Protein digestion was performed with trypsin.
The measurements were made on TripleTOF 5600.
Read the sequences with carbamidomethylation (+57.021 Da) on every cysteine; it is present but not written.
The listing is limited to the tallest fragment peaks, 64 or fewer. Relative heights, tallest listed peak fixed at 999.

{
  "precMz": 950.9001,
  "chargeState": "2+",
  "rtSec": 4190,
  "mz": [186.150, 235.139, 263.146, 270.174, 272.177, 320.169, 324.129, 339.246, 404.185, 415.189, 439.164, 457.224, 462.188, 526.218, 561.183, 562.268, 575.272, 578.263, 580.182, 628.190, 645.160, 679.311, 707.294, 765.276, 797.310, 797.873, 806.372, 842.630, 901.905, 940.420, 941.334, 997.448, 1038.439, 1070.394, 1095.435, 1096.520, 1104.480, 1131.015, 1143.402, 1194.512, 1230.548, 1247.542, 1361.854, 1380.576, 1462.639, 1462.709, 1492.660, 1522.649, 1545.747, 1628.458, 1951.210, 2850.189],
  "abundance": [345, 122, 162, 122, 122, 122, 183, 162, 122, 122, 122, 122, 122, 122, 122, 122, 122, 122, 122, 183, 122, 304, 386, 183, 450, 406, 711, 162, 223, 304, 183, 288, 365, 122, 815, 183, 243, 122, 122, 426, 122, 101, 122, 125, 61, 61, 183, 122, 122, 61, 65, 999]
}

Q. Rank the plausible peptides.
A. YVEEWVGPGSPM[Oxidation]NS[Phospho]PR
Posterior probability: 0.99
Alternative assignments: nothing close

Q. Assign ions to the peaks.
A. y10 1095.435; b6 806.372; y6 797.310; y11 1194.512; b5 707.294; y9 1038.439; a5 679.311; y9-H3PO4 940.420; y10-H3PO4 997.448; b10 1104.480; parent-H3PO4++ 901.905; y8 941.334; y11-H3PO4 1096.520; y13-NH3 1492.660; b2 263.146; y12 1380.576; a2 235.139; y2 272.177; y3 439.164; y8-H2O++ 462.188; b13 1462.639

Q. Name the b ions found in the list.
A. b2, b5, b6, b10 and b13.

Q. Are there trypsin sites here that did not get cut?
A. Count: 0.

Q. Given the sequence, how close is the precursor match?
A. The error is -0.3 ppm, given a calculated m/z of 950.9004.

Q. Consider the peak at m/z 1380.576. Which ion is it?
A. The signal at m/z 1380.576 is annotated y12: the last 12 residues (WVGPGSPMNSPR), charge 1+.